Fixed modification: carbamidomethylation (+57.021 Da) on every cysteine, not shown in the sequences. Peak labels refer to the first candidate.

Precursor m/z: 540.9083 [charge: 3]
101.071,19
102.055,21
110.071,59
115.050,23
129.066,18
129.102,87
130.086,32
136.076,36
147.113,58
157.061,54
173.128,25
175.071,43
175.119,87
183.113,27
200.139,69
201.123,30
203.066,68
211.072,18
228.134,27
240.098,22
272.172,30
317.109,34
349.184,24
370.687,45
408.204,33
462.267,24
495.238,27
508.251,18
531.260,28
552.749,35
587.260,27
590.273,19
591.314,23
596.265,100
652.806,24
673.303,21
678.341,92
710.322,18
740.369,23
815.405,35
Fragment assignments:
102.055 imm. E
110.071 imm. H
173.128 internal LS-CO
175.071 a2
175.119 y1
183.113 internal LS-H2O
200.139 internal NL-CO
201.123 internal LS
203.066 b2
228.134 internal NL
317.109 b3
349.184 y3
408.204 y7++
462.267 y4
495.238 y9++
552.749 y10++
587.260 y11-H2O++
591.314 y5
596.265 y11++
652.806 y12++
678.341 y6
815.405 y7
Best hit: SDNLSDSSHSEISSR - 0.99
Formula: C62H101N21O30
Monoisotopic mass: 1619.7023 Da
Precursor error: +0.5 ppm
Intensity explained: 62%
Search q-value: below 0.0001
Precursor neutral mass: 1619.703 Da
Order not fixed by the main ion series: S1-D2

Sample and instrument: The sample comes from Homo sapiens. Experimental condition: strain: VCaP; material: prostate cancer cell line. The peptides result from digestion with trypsin. Instrument used: Q Exactive Plus. Fragmentation used: HCD.